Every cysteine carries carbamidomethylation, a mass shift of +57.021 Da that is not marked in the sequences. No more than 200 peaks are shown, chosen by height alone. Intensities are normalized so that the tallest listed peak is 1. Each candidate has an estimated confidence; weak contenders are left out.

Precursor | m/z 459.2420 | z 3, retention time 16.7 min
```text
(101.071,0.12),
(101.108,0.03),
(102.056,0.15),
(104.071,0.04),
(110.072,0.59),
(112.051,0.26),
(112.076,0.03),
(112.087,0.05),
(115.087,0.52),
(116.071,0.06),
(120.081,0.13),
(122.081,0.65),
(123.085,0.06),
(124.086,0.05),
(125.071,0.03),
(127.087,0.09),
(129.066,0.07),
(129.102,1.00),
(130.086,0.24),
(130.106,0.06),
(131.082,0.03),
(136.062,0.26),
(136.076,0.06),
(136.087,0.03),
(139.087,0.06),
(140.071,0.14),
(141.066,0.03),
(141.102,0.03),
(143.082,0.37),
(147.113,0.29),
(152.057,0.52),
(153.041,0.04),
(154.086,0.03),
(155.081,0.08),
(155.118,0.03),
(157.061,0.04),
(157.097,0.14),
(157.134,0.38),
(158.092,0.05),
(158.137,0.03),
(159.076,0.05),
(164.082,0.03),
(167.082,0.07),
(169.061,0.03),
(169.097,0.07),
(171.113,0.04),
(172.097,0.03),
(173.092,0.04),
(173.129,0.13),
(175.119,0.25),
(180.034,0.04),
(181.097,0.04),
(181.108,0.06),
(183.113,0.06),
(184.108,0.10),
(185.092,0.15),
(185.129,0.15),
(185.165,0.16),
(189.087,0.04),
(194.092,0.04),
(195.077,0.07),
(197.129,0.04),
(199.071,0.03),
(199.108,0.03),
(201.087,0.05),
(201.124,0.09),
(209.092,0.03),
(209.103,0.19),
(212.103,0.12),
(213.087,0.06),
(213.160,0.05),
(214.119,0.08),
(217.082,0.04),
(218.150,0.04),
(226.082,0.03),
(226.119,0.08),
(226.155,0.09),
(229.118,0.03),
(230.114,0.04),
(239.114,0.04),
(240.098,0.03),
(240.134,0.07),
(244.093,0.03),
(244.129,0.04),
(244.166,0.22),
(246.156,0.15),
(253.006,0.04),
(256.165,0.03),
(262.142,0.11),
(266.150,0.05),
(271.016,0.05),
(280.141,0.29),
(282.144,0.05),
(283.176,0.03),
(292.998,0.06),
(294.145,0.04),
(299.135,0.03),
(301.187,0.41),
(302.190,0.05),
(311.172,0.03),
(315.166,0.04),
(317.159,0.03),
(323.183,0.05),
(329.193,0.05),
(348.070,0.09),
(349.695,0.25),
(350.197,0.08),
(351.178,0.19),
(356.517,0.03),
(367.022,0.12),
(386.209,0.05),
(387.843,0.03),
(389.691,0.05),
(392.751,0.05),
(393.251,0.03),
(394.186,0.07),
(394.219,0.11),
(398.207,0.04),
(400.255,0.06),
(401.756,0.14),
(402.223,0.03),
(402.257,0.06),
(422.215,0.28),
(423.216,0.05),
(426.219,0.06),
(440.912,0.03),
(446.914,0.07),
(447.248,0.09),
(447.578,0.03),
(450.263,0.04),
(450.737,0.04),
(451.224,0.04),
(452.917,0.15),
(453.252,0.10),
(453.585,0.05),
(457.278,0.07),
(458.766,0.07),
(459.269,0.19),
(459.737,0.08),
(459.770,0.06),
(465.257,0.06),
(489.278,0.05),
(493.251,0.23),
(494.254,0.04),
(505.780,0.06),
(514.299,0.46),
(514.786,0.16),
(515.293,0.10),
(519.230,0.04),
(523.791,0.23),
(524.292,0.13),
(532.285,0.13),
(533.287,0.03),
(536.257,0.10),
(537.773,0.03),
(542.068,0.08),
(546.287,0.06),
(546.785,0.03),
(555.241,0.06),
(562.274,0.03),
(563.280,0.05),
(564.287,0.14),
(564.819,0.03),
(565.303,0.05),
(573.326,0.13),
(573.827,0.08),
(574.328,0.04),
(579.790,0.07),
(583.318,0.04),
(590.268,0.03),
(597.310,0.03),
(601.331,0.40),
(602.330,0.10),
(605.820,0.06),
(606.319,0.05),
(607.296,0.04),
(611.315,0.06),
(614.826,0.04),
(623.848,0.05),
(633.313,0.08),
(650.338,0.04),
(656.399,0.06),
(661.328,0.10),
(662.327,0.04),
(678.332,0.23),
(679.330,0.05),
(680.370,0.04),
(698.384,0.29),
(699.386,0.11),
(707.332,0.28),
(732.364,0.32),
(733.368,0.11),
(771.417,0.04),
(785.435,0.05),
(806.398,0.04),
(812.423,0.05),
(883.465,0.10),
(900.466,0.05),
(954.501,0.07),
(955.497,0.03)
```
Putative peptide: AAAAHAANPSGGVGPK
Probability: 99%
Other contenders: none found
Mods: none
Calculated mass: 1374.7004 Da
Measured neutral mass: 1374.704 Da
Peak labels: immonium K 101.108, immonium H 110.072, a2 115.087, b2-H2O 125.071, y1-H2O 129.102, y1-NH3 130.086, y1-H2O+i 130.106, b2 143.082, y1 147.113, b3 214.119, y2-H2O 226.155, y2 244.166, internal AAH 280.141, y3-H2O 283.176, internal NPS 299.135, y3 301.187, y3+i 302.190, internal GVGP 311.172, y8(2+) 349.695, y8(2+)+i 350.197, internal AAAH 351.178, internal HAAN 394.186, a5 394.219, y9-NH3(2+) 398.207, y4 400.255, b5 422.215, b5+i 423.216, y5 457.278, a6 465.257, b6 493.251, b6+i 494.254, y6 514.299, y12-NH3(2+) 537.773, y12(2+) 546.287, y12(2+)+i 546.785, b7 564.287, y7-H2O 583.318, y7 601.331, y7+i 602.330, a8 650.338, b8 678.332, b8+i 679.330, y8-H2O 680.370, y8 698.384, y8+i 699.386, y9 812.423, y10 883.465, y11 954.501, y11+i 955.497

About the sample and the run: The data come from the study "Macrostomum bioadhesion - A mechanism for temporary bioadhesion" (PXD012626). Taxonomy: Macrostomum lignano. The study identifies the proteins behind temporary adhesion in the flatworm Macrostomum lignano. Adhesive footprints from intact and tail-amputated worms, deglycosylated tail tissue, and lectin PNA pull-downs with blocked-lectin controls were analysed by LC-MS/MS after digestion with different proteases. Recorded for this sample: strain: DV1. Protease for the digest: trypsin. The instrument in this experiment was Q Exactive; ions were fragmented by HCD.